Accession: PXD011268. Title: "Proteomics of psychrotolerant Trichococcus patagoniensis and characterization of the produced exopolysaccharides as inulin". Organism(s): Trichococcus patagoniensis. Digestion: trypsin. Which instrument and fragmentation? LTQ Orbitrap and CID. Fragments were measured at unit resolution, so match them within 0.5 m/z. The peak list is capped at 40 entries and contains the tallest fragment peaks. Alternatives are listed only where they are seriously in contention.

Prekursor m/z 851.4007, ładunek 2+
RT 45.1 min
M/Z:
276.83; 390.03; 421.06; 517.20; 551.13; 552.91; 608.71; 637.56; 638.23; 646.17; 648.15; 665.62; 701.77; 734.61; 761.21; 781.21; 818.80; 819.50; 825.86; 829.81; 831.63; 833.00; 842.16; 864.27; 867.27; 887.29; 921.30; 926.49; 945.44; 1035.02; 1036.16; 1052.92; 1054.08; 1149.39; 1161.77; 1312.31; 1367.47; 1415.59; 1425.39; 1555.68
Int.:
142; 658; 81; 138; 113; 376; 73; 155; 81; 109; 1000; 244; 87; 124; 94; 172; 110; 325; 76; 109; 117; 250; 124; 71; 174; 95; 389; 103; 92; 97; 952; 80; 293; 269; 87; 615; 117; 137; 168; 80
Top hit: M(ox)ELYLDC(cam)LPC(cam)MLK - 99%
PTMs: oxidation on M1, carbamidomethylation on C7 and carbamidomethylation on C10
Explained intensity: 64%
Bond coverage: 9 of 12
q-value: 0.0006
Protein's organism: Trichococcus patagoniensis
Neutral mass: 1700.787 Da
Residues whose order the peaks leave open: M1-E2, C10-L12
Annotated peaks: 276.83 [b2], 390.03 [b3], 551.13 [y4], 552.91 [b4], 638.23 [a5], 648.15 [y5], 761.21 [y6], 781.21 [b6], 842.16 [parent-H2O(2+)], 921.30 [y7], 1036.16 [y8], 1054.08 [b8], 1149.39 [y9], 1312.31 [y10], 1425.39 [y11], 1555.68 [b12]